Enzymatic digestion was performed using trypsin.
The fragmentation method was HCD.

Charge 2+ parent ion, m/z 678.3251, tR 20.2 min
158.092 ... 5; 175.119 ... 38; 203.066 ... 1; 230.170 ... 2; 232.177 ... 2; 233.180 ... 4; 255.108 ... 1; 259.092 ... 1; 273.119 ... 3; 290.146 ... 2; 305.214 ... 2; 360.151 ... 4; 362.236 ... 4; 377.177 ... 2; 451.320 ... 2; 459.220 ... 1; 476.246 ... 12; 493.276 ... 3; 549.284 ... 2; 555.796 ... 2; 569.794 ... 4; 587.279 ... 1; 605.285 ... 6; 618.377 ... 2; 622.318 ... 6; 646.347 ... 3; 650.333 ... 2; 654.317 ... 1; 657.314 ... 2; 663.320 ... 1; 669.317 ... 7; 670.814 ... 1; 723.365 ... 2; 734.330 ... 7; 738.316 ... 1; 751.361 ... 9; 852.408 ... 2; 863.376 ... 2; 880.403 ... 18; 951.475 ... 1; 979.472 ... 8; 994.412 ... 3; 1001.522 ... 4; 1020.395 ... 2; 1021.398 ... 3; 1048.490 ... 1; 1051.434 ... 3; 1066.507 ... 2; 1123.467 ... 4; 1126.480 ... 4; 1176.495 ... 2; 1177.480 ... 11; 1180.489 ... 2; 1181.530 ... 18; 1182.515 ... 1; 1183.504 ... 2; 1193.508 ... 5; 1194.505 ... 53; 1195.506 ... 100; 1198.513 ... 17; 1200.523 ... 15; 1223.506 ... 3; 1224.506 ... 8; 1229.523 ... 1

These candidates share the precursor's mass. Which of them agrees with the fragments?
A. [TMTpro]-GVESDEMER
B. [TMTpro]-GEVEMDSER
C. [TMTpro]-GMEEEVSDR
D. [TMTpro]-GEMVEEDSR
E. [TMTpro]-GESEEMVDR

The peptide is [TMTpro]-GMEEEVSDR (C). The counts of b and y ions that match are 4 for A, 4 for B, 16 for C, 8 for D and 6 for E.

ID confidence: 99%
Assigned peaks:
- 158.092: y(1)-NH3
- 175.119: y(1)
- 273.119: y(2)-NH3
- 290.146: y(2)
- 305.214: tag ion
- 360.151: y(3)-NH3
- 362.236: b(1)
- 377.177: y(3)
- 459.220: y(4)-NH3
- 476.246: y(4)
- 493.276: b(2)
- 587.279: y(5)-H2O
- 605.285: y(5)
- 622.318: b(3)
- 669.317: precursor-H2O²⁺
- 723.365: a(4)
- 734.330: y(6)
- 751.361: b(4)
- 852.408: a(5)
- 863.376: y(7)
- 880.403: b(5)
- 951.475: a(6)
- 979.472: b(6)
- 994.412: y(8)
- 1048.490: b(7)-H2O
- 1066.507: b(7)
- 1181.530: b(8)